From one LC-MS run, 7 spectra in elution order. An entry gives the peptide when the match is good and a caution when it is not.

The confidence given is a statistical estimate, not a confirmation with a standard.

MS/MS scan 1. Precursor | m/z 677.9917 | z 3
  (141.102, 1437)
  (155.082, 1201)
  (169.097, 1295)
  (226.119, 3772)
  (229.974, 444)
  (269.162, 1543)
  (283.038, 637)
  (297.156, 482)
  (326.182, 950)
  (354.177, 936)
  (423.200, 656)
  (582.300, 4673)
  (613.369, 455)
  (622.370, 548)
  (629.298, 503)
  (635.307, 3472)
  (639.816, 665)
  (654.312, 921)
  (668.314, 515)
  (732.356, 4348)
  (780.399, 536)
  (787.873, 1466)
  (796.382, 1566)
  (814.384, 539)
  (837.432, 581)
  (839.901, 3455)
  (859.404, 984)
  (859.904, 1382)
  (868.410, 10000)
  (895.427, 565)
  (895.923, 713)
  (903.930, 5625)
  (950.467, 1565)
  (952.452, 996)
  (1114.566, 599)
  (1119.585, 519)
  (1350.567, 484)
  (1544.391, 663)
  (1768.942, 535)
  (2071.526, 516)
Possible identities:
1. AGPAGSQGQDGRP[Oxidation]GPP[Oxidation]GPSGPR (60%)
Annotated peaks: internal-PA-CO at 141.10; internal-GP at 155.08; internal-PA at 169.10; b3 at 226.12; a4 at 269.16; b4 at 297.16; a5 at 326.18; b5 at 354.18; b6-H2O at 423.20; y12(2+) at 582.30; y20(3+) at 635.31; y13(2+) at 639.82; y21(3+) at 654.31; y15(2+) at 732.36; y8 at 780.40; y16-NH3(2+) at 787.87; y16(2+) at 796.38; y9 at 837.43; y17(2+) at 839.90; y18-H2O(2+) at 859.40; y18-NH3(2+) at 859.90; y18(2+) at 868.41; y19-NH3(2+) at 895.43; y19-NH3(2+) 13C at 895.92; y19(2+) at 903.93; y10 at 950.47; y20(2+) at 952.45

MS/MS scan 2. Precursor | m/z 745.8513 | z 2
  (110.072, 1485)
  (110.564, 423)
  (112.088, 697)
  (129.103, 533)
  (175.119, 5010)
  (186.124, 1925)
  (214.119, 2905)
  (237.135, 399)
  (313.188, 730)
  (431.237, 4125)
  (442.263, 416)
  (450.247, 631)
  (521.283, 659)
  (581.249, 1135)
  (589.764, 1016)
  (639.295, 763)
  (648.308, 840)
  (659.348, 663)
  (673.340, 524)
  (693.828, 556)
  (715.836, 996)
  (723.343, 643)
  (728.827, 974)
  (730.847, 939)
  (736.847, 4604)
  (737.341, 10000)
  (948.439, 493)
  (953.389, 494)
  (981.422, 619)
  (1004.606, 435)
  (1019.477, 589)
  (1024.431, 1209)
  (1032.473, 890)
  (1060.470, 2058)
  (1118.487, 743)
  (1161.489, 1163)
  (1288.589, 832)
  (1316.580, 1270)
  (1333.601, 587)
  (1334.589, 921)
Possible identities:
1. NVVHASDSVEGAQR, carrying a sodium ion in place of a proton (+21.982 Da) at an undetermined site (90%)
Source protein: Nucleoside diphosphate kinase (NME4, A0A671W9T0) | Organism: Sparus aurata
Annotated peaks: imm H at 110.07; imm R-NH3 at 112.09; y1 at 175.12; a2 at 186.12; b2 at 214.12; internal-VH at 237.14; b3 at 313.19; y4 at 431.24; b4 at 450.25; b5 at 521.28; y11-NH3(2+) at 581.25; y11(2+) at 589.76; y12(2+) at 639.30; b7 at 723.34; precursor-H2O(2+) at 736.85; precursor-NH3(2+) at 737.34; y9-NH3 at 953.39; y10-NH3 at 1024.43; a10 at 1032.47; b10 at 1060.47; y11-NH3 at 1161.49; a13 at 1288.59; b13 at 1316.58

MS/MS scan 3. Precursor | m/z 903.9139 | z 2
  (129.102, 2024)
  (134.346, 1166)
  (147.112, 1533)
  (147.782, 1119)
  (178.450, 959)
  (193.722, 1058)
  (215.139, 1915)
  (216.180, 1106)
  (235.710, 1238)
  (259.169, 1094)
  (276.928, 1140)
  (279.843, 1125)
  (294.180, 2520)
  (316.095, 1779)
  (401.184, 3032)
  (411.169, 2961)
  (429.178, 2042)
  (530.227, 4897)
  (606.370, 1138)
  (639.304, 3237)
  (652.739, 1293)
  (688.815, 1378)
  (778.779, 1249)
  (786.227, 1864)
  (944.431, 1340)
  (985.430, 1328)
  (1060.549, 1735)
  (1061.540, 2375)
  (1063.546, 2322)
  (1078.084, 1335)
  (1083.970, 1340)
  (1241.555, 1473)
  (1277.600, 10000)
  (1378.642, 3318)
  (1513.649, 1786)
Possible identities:
1. C[Pyro-carbamidomethyl]ATITPDEERVEEFK (40%)
Annotated peaks: y1-H2O at 129.10; y1 at 147.11; internal-TI at 215.14; y2 at 294.18; b3 at 316.10; a4 at 401.18; b4-H2O at 411.17; b4 at 429.18; b5 at 530.23; y10(2+) at 639.30; y10 at 1277.60; y11 at 1378.64; b13 at 1513.65

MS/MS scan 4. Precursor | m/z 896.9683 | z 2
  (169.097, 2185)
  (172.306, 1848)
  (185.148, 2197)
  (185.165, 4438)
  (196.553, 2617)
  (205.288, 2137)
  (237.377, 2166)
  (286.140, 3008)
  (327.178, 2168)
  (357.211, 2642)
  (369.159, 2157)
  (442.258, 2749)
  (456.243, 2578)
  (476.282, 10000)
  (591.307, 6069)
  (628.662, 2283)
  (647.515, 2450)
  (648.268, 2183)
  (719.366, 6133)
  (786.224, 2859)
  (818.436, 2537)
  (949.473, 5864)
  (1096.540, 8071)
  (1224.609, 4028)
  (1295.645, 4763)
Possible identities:
1. IVGDLAQFMVQN[Deamidated]SLTR (98%)
Source protein: Pyruvate carboxylase (PC, A0A671YZ76) | Organism: Sparus aurata
Annotated peaks: a2 at 185.17; internal-GDL at 286.14; y4 at 476.28; y5 at 591.31; y6 at 719.37; y7 at 818.44; y8 at 949.47; y9 at 1096.54; y10 at 1224.61; y11 at 1295.65

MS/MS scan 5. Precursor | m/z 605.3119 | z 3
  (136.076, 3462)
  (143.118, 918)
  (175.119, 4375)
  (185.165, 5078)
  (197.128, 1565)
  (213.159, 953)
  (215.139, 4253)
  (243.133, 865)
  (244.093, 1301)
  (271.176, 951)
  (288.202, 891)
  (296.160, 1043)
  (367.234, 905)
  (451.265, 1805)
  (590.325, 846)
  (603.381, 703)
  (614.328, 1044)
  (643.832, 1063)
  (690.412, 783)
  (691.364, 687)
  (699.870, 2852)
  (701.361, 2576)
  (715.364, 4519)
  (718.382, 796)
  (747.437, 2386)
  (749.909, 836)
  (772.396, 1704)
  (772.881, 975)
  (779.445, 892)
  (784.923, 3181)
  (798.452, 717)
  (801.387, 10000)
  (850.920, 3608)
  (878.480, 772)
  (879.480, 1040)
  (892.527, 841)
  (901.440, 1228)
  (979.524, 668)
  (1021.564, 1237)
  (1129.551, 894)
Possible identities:
1. IVGDLAQFMVQNSLTR, carrying a sodium ion in place of a proton (+21.982 Da) at an undetermined site (40%)
Annotated peaks: y1 at 175.12; a2 at 185.17; b2 at 213.16; y5 at 590.33; b7-H2O at 701.36; y6 at 718.38; y13(2+) at 772.88; y14(2+) at 801.39; y15(2+) at 850.92

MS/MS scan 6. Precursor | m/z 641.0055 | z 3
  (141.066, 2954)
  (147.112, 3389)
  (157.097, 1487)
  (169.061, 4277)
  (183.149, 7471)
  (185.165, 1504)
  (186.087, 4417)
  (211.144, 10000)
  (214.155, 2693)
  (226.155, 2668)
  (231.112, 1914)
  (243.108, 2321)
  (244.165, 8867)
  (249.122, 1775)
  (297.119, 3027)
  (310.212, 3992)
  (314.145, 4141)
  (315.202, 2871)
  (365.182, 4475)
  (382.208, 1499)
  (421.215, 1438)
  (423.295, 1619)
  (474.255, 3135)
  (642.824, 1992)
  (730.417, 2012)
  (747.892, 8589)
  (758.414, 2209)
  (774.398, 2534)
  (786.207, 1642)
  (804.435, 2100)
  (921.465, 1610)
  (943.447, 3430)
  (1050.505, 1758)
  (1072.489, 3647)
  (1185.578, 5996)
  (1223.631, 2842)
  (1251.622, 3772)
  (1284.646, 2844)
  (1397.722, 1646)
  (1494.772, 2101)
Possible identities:
1. ANQLPLVIEFTEQTAPK plus a sodium ion in place of a proton (+21.982 Da), site not determined (90%)
Source protein: Protein disulfide-isomerase (P4HB, A0A671TNP4) | Organism: Sparus aurata
Annotated peaks: y1 at 147.11; b2-NH3 at 169.06; internal-LP-CO at 183.15; b2 at 186.09; internal-LP at 211.14; y2-H2O at 226.16; internal-FT-H2O at 231.11; internal-NQ at 243.11; y2 at 244.17; internal-FT at 249.12; b3-NH3 at 297.12; internal-PLV at 310.21; b3 at 314.15; y3 at 315.20; internal-LPLV at 423.30; y11(2+) at 642.82; y13(2+) at 747.89; y7 at 774.40; y14(2+) at 804.44; y8 at 921.47; y9 at 1072.49; y10 at 1185.58; y11 at 1284.65; y12 at 1397.72; y13 at 1494.77

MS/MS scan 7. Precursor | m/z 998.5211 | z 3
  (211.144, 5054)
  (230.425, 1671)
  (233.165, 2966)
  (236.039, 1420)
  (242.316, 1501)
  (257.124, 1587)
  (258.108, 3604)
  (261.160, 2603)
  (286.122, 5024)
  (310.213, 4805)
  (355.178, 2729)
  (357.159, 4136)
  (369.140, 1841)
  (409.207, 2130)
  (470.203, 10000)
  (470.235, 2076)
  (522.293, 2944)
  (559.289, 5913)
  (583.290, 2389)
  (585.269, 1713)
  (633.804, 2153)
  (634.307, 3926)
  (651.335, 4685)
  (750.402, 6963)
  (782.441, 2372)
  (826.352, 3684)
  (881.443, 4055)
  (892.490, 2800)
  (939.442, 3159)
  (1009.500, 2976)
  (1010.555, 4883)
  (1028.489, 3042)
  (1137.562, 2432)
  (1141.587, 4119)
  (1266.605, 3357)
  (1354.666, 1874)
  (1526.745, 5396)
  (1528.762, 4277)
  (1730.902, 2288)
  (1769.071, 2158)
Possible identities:
1. FLPPDVLEVMQQEP[Oxidation]IVLPAWDPMGALA as its M+1 isotope (60%)
2. FLPPDVLEVM[Oxidation]QQEPIVLPAWDPMGALA as its M+1 isotope (25%)
Source protein: Bleomycin hydrolase (BLMH, A0A671WIL6) | Organism: Sparus aurata
Annotated peaks, taking the likeliest candidate: a2 at 233.17; b2 at 261.16; internal-PMG at 286.12; internal-VLP at 310.21; internal-PAW at 355.18; internal-PMGA at 357.16; internal-PPDV at 409.21; internal-PAWD at 470.20; internal-PPDVL at 522.29; y6 at 559.29; internal-PPDVLE at 651.34; b7 at 782.44; b9 at 1010.56; y10 at 1028.49; b10 at 1141.59; b13 at 1526.75

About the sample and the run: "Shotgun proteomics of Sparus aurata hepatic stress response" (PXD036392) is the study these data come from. The sample is from Sparus aurata. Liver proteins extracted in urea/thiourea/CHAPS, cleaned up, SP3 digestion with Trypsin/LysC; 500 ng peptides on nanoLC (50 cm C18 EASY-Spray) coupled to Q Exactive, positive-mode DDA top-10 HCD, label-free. Recorded for this sample: material: liver; trial: overcrowding; time: 54 days. Protein digestion was performed with trypsin. Note that the instrument was Q Exactive.